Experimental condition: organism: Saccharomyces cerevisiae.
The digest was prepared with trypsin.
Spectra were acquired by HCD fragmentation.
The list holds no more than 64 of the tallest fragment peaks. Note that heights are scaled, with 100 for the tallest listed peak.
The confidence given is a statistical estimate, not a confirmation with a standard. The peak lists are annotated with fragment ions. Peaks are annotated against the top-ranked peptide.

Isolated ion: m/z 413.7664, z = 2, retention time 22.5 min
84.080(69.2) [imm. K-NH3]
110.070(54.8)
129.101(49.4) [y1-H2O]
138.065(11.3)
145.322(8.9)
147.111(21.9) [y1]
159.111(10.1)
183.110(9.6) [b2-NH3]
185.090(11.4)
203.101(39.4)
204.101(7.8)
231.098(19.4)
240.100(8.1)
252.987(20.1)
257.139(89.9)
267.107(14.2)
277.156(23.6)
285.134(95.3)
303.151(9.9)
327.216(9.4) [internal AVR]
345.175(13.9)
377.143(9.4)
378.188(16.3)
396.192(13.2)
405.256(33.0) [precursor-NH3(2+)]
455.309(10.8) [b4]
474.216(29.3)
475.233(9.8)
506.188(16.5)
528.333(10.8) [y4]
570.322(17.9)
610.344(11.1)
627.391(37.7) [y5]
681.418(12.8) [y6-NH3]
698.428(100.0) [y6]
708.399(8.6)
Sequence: KAVRPQK
Probability: 98%
Competing matches: n/a
Mods: none
Calculated mass: 825.5185 Da
Precursor error: -0.3 ppm
Backbone bonds with an ion: 5 of 6
Residues whose order the peaks leave open: P5-Q6